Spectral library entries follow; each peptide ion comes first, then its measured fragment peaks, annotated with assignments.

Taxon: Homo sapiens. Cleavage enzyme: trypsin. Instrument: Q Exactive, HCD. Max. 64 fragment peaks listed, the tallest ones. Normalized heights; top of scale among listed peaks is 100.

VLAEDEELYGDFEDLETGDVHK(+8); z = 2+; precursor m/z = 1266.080
102.055 13 imm E
110.071 44 imm H
136.076 23 imm Y
137.116 21 y1-H2O+
185.127 19 internal LA
185.165 63 a2+
213.159 93 b2+
245.077 40 internal ED
274.173 17 y2-H2O+
284.197 46 b3+
292.185 50 y2+
316.113 20 internal AED
325.186 13
374.119 55 internal EDE
391.254 24 y3+
423.131 14
487.204 15 internal DEEL
563.298 47 y5+
610.315 21
657.309 17 b6+
664.349 57 y6+
687.283 40
786.344 56 b7+
906.465 44 y8+
1021.502 18 y9+
1028.023 16
1150.540 16 y10+
1151.517 15
1297.625 28 y11+
1377.760 28
1378.734 49
1387.721 41
1469.678 100 y13+
1470.648 50
1632.704 39 y14+
1633.689 48
Confidence: firm, 99%

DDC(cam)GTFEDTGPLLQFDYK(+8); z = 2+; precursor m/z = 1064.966
101.071 6 imm Q
110.072 7
120.081 49 imm F
129.102 6
133.043 56 imm C(cam)
136.075 29 imm Y
137.103 14
137.116 29 y1-H2O+
155.127 42 y1+
159.076 6 internal GT
185.055 7
199.180 7
200.139 13
201.123 12
203.065 6 a2+
218.059 18 internal C(cam)G
221.128 13 internal TF-CO
231.060 26 b2+
242.149 19 internal LQ
248.087 25
249.123 7 internal TF
252.060 5
256.092 7
268.164 7 internal GPL
276.065 6 internal DC(cam)
277.118 12 internal FE
288.133 13
300.082 14
301.095 38 internal C(cam)GT-H2O
318.188 100 y2+
319.106 33 internal C(cam)GT
357.104 24
373.081 14 b3-H2O+
381.249 6 internal GPLL
391.091 34 b3+
391.161 5 internal QFD
416.120 6
433.217 41 y3+
448.113 7 b4+
513.138 6
531.149 42 b5-H2O+
549.158 20 b5+
580.283 70 y4+
678.209 10 b6-H2O+
690.328 19 y5-H2O+
691.317 20 y5-NH3+
708.342 65 y5+
714.370 6
733.357 17
771.396 5
821.426 49 y6+
847.405 15
932.972 13
1031.560 47 y8+
1088.582 45 y9+
1090.539 27
1091.521 7
1101.523 6
1189.631 38 y10+
1191.612 5
1304.654 33 y11+
1433.684 18 y12+
1436.673 6
1580.738 19
Confidence: firm, 99%

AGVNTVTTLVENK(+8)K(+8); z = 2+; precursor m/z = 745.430
101.071 6 a2+
110.071 23
115.021 7
120.081 27
129.066 10 b2+
129.102 21
130.065 16
136.076 43
137.116 41 y1-H2O+
155.127 20 y1+
157.097 8
159.092 20
171.076 8
173.127 7
175.119 32
183.112 15
185.091 9
185.127 17
186.087 9
188.103 7
198.087 28
214.118 27
216.097 26
228.133 30 b3+
234.132 9
246.156 20
249.121 15
251.159 8
271.140 9 internal GVN
277.118 25
297.155 34 internal VNT-H2O
311.170 6
315.165 17 internal VNT
345.160 7
386.172 8
405.279 34 y3+
406.162 8
408.191 8
425.213 21 b5-H2O+
443.222 20 b5+
479.264 7
497.269 7
516.309 9 y4-H2O+
517.285 10 y4-NH3+
524.287 10 b6-H2O+
534.320 26 y4+
560.277 44
601.384 26
631.865 17 y11++
633.390 31 y5+
659.344 21
660.339 6
697.363 8
735.861 7
736.356 8
822.402 18
847.517 34 y7+
909.435 27
947.574 8
948.567 100 y8+
1047.643 44 y9+
1048.632 21
1148.676 23 y10+
1262.705 17 y11+
Confidence: firm, 99%